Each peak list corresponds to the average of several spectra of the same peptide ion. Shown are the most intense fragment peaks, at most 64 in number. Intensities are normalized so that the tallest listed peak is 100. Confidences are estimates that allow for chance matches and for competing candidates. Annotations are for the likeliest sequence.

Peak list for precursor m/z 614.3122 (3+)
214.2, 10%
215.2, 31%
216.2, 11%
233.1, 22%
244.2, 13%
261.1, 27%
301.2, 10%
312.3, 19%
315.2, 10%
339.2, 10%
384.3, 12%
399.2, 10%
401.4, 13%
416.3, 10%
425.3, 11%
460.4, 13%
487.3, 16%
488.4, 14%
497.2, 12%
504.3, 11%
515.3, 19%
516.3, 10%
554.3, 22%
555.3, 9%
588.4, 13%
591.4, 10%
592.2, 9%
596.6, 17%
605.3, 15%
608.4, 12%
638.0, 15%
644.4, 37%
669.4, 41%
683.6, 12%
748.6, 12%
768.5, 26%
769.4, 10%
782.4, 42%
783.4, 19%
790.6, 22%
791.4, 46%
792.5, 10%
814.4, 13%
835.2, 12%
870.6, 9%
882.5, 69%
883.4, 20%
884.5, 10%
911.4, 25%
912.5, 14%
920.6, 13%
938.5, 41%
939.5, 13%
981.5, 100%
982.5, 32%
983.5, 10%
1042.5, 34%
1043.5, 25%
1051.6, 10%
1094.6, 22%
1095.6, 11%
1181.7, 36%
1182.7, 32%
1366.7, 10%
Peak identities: b2+ (215.2) | y2+ (312.3) | y3+ (425.3) | a5+ (504.3) | y4+ (554.3) | y4+ M+1 (555.3) | y10++ (591.4) | parent-H2O+++ (608.4) | b12++ (644.4) | y5+ (669.4) | y13++ (748.6) | y6+ (768.5) | y6+ M+1 (769.4) | y15++ (870.6) | y7+ (882.5) | y7+ M+1 (883.4) | y8+ (981.5) | y8+ M+1 (982.5) | y9+ (1094.6) | y9+ M+1 (1095.6) | y10+ (1181.7) | y10+ M+1 (1182.7) | y12+ (1366.7)
First choice: TIMEGQSIVNVDEIHR
Probability correct: 0.99
Formula: C77H129N23O27S; Theoretical neutral mass: 1839.9149 Da; Cleavages seen: 13 of 15; Organism: Escherichia coli

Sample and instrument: Organism of origin: Escherichia coli. The fragments were produced by HCD. MS2 resolution: low (0.5 m/z tolerance).